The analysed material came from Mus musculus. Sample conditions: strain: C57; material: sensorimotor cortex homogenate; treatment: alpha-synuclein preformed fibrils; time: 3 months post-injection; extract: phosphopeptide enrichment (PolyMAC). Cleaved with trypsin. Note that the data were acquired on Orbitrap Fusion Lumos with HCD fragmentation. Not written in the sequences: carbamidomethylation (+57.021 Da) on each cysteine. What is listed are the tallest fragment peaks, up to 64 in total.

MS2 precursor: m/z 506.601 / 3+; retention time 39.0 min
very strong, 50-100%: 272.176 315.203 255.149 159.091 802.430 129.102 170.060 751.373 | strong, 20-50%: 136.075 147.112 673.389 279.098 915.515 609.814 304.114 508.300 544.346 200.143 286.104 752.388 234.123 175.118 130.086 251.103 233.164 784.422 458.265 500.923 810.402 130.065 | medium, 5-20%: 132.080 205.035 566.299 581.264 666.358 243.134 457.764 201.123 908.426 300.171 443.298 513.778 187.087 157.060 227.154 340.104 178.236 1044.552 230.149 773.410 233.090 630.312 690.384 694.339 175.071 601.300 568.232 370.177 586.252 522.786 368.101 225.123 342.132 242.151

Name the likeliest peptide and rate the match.
WLSSEIEETKPAK, high, 99%

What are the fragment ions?
129.102 -> y1-H2O | 130.086 -> y1-NH3 | 147.112 -> y1 | 157.060 -> int SS-H2O | 159.091 -> imm(W) | 175.071 -> int SS | 201.123 -> y2-NH3 | 225.123 -> int EI-H2O | 230.149 -> int TK | 243.134 -> int EI | 272.176 -> a2 | 286.104 -> int SSE-H2O | 300.171 -> b2 | 304.114 -> int SSE | 315.203 -> y3 | 443.298 -> y4 | 458.265 -> y8++ | 500.923 -> parent-NH3+++ | 513.778 -> y9-H2O++ | 522.786 -> y9++ | 544.346 -> y5 | 566.299 -> y10++ | 601.300 -> y11-NH3++ | 609.814 -> y11++ | 666.358 -> y12++ | 673.389 -> y6 | 784.422 -> y7-H2O | 802.430 -> y7 | 915.515 -> y8 | 1044.552 -> y9

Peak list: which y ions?
y1, y3, y4, y5, y6, y7, y8, y9, y10, y11 and y12.

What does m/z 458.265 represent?
You are looking at y8++ at m/z 458.265, which corresponds to the last 8 residues (IEETKPAK), charge 2+.

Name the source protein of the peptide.
NADH dehydrogenase [ubiquinone] 1 alpha subcomplex subunit 9, mitochondrial (Ndufa9, Q9DC69), residues 361 to 373.